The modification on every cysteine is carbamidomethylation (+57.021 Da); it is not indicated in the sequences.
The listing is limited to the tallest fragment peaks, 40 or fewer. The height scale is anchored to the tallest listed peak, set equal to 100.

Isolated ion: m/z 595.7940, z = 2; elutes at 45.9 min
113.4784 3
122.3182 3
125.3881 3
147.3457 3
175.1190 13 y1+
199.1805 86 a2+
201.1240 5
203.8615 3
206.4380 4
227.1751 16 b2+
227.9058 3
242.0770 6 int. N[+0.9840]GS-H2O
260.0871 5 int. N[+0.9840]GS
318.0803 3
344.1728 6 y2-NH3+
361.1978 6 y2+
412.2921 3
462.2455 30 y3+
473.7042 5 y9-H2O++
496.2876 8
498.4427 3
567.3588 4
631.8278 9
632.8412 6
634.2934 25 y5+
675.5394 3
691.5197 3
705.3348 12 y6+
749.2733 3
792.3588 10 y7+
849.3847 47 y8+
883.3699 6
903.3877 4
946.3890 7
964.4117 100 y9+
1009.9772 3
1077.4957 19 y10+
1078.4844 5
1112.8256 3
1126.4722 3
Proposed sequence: LLN[+0.9840]GSAGDTWR - secure, 99%
PTMs: deamidation on N3 | Calculated monoisotopic mass: 1189.5728 Da | Matched intensity: 78% | Source protein: Tumor necrosis factor receptor superfamily member 16 (NGFR, P08138) | Protein positions: 350-360 | Taxon: Homo sapiens

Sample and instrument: The sample analysed here came from Homo sapiens. Sample details: clinical group: histologically normal; time: adult; material: retina; extract: basic reversed-phase peptide fractionation; method: basic reversed-phase fractionation, LTQ Orbitrap Elite; fraction: 12. Protein cleavage by trypsin. Fragmentation was carried out by HCD.